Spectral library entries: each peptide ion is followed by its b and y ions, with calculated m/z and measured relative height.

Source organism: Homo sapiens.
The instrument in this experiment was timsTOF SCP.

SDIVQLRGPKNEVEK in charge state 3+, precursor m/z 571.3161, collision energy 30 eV
  203.066 72 = b2
  276.155 74 = y2
  316.150 75 = b3
  375.224 49 = y3
  415.219 49 = b4
  422.232 44 = y7^2
  504.266 60 = y4
  528.793 72 = y9^2
  547.819 49 = b10^2
  585.336 60 = y10^2
  618.309 45 = y5
  649.365 65 = y11^2
  669.362 61 = b12^2
  698.899 72 = y12^2
  718.896 51 = b13^2
  746.404 19 = y6
  755.441 100 = y13^2
  783.418 50 = b14^2
  812.462 5 = b7
  812.954 74 = y14^2
  869.484 22 = b8
  900.479 20 = y8
  1056.580 15 = y9
  1169.664 52 = y10

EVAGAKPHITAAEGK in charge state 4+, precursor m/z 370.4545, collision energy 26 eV
  333.177 37 = y3
  395.714 73 = b8^2
  404.214 68 = y4
  413.725 69 = y8^2
  462.251 69 = y9^2
  475.251 15 = y5
  576.299 100 = y6
  689.383 57 = y7
  826.442 33 = y8

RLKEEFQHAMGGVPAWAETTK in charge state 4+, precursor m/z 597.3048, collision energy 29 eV
  349.208 32 = y3
  368.187 36 = y6^2
  398.287 24 = b3
  452.232 100 = y8^2
  478.251 42 = y4
  534.783 58 = b8^2
  549.288 56 = y5
  570.301 51 = b9^2
  656.373 44 = b5
  664.332 42 = b11^2
  692.843 43 = b12^2
  728.356 9 = y14^2
  735.367 70 = y6
  742.377 51 = b13^2
  790.904 33 = b14^2
  803.441 32 = b6
  806.404 8 = y7
  826.422 50 = b15^2
  903.457 29 = y8
  931.500 28 = b7

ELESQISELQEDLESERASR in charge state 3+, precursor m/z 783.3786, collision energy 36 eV
  243.134 26 = b2
  353.186 60 = y6^2
  372.177 39 = b3
  459.209 44 = b4
  474.249 67 = y8^2
  531.762 72 = y9^2
  587.267 30 = b5
  596.284 57 = y10^2
  660.313 54 = y11^2
  700.351 44 = b6
  705.364 34 = y6
  716.855 66 = y12^2
  781.376 92 = y13^2
  787.383 43 = b7
  824.892 81 = y14^2
  881.434 100 = y15^2
  945.464 28 = y16^2
  947.490 51 = y8
  988.980 52 = y17^2
  1053.501 67 = y18^2
  1062.517 39 = y9

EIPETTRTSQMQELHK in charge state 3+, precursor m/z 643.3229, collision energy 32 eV
  284.172 71 = y2
  629.322 86 = y10^2
  730.370 100 = y12^2
  785.397 68 = y6
  794.891 58 = y13^2
  843.417 81 = y14^2